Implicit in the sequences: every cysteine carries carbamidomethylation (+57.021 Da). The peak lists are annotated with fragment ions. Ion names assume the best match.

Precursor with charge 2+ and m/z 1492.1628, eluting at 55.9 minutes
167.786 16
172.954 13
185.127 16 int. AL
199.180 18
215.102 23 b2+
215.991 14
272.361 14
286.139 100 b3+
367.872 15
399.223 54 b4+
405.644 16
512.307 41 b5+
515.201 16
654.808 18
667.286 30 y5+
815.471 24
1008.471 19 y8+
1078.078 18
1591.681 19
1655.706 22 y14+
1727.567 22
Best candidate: DVALLIDGEESWM[+15.9949]QDAADELVTEMMR, fairly confident
Molecular formula: C125H199N31O47S3; Calculated monoisotopic mass: 2982.3297 Da; Mass error: -6.2 ppm; Protein: Proline dehydrogenase (Fjoh_2814, A5FG39); Observed mass: 2982.311 Da

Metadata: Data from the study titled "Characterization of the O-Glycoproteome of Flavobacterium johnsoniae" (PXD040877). Origin (species): Flavobacterium johnsoniae UW101. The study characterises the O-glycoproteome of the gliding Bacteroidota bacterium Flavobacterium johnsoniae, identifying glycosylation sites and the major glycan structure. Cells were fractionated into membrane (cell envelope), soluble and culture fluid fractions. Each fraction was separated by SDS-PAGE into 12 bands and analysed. Sample details: strain: UW101; material: soluble fraction; extract: SDS-PAGE gel bands, trypsin digest. Digest: trypsin. Spectrometer: Orbitrap Fusion Lumos.